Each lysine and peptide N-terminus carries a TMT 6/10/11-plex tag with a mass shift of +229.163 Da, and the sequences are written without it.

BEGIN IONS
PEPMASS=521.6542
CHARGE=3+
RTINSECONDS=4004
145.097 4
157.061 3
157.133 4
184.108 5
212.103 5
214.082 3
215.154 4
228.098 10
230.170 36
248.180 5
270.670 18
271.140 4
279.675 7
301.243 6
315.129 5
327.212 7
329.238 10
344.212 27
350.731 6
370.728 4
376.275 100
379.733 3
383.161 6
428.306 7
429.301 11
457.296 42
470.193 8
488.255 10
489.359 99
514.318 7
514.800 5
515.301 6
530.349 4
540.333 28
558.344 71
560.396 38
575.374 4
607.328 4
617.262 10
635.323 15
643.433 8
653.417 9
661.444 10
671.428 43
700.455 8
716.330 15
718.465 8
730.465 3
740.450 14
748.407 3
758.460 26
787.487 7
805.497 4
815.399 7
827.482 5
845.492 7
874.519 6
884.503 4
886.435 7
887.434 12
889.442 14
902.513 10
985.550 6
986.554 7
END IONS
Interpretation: NITLSSGTALK
Reliability: very high
Alternatives: nothing close
Error: -2.4 ppm | Matched intensity: 72% | Bond coverage: 10 of 10 | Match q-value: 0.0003 | From protein: Bent, isoform F (bt, D1YSG0) | Location: 4694-4704 | Taxon: Drosophila melanogaster | Measured neutral mass: 1561.941 Da
Peak assignments: 230.17 whole tag | 344.21 b1+ | 350.73 y5-H2O++ | 376.28 y1+ | 429.30 a2+ | 457.30 b2+ | 489.36 y2+ | 530.35 a3+ | 540.33 b3-H2O+ | 558.34 b3+ | 560.40 y3+ | 643.43 y4-H2O+ | 653.42 b4-H2O+ | 661.44 y4+ | 671.43 b4+ | 700.46 y5-H2O+ | 718.47 y5+ | 730.47 a5+ | 740.45 b5-H2O+ | 758.46 b5+ | 787.49 y6-H2O+ | 805.50 y6+ | 827.48 b6-H2O+ | 845.49 b6+ | 874.52 y7-H2O+ | 884.50 b7-H2O+ | 902.51 b7+ | 985.55 b8-H2O+ | 986.55 b8-H2O+ isotope

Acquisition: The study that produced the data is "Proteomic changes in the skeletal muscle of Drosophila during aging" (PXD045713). The sample was prepared from Drosophila melanogaster. Experimental condition: run type: fraction series; strain: w1118; material: thorax (skeletal muscle), male; mixed conditions: age 1 week and 8 weeks; fraction: 3. The digesting enzyme was trypsin. Recorded with HCD fragmentation (instrument: Orbitrap Fusion).